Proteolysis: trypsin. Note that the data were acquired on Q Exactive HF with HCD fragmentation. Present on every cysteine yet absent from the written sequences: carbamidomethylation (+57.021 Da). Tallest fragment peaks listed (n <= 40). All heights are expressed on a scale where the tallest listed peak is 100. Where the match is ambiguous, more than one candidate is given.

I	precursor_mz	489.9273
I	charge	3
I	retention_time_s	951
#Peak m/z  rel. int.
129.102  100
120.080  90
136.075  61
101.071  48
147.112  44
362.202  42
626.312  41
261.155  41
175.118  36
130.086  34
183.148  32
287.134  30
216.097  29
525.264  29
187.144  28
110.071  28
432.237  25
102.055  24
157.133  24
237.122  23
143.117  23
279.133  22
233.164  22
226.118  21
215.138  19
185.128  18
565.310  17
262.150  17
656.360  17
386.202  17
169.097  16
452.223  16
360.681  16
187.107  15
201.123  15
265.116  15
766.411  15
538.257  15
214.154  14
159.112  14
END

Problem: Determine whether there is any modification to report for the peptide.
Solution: No, nothing to report.

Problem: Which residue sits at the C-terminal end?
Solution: Lysine [K].

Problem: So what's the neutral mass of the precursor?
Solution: The expression (m/z − 1.00728) × 3 evaluates to 1466.760 Da.

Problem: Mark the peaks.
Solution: 147.112: y1, 261.155: y2, 362.202: y3, 525.264: y4, 626.312: y5, 187.107: b2, 386.202: b4, 129.102: y1-H2O, 130.086: y1-NH3, 169.097: b2-H2O, 159.112: a2, 287.134: int(SQA), 101.071: immonium Q, 102.055: immonium E, 136.075: immonium Y

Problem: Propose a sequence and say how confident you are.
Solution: VSQALETLTYTNK
Confidence: 99%

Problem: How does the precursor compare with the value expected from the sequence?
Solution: -1.1 ppm, based on a calculated m/z of 489.9278.

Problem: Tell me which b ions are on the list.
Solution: b2 and b4.